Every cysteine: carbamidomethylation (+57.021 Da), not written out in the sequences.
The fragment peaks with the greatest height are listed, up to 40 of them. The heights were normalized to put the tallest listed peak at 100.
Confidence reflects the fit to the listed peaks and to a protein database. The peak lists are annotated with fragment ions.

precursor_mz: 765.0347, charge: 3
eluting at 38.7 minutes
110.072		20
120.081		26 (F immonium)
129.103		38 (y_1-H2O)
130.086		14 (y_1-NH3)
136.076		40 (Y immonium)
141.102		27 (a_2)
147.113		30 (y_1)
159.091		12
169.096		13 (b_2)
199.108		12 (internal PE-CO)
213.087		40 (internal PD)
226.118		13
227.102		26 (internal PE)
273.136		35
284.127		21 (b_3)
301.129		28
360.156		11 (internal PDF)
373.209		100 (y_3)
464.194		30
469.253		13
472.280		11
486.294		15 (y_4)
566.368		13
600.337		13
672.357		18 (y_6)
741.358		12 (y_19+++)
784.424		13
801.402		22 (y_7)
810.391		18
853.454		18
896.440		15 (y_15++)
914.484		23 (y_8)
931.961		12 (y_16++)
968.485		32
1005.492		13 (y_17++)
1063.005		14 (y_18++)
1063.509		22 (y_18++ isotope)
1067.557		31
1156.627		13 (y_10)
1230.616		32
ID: APDFADEEYVNKLEGEIPEK
Posterior probability: 99%
Alternative assignments: -
Chemical formula: C102H153N23O37
Precursor mass error: +1.1 ppm
Cleavages seen: 12 of 19
Species: Saccharomyces cerevisiae
Peptide ends: one end was not made by the enzyme

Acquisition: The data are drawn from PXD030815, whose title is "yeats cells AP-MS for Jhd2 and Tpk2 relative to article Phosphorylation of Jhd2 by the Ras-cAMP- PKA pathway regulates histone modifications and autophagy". Biological source: Saccharomyces cerevisiae. The study asks how glucose availability, via the Ras-cAMP-PKA pathway, regulates histone H3K4 trimethylation through phosphorylation of the demethylase Jhd2 by the PKA subunit Tpk2. Affinity purification-mass spectrometry of tagged Jhd2 and Tpk2 from yeast was used to find interacting proteins and to map Jhd2 phosphorylation sites (S321, S340). Yeast grown in YPD to OD600 1.0; bead-beater lysis; anti-FLAG or IgG bead pull-down of tagged bait; on-bead reduction, alkylation, trypsin digestion; C18 desalting; nanoLC (PepMap C18, 70 min gradient) on Q Exactive HF, DDA; Proteome Discoverer search with phosphosites. Sample conditions: material: affinity-purified protein complexes from cell lysate; medium: YPD rich medium; time: grown to OD600 1.0; extract: anti-FLAG or IgG bead affinity purification, on-bead trypsin digest. The proteins underwent trypsin digestion. Run on Q Exactive HF, fragmented with HCD.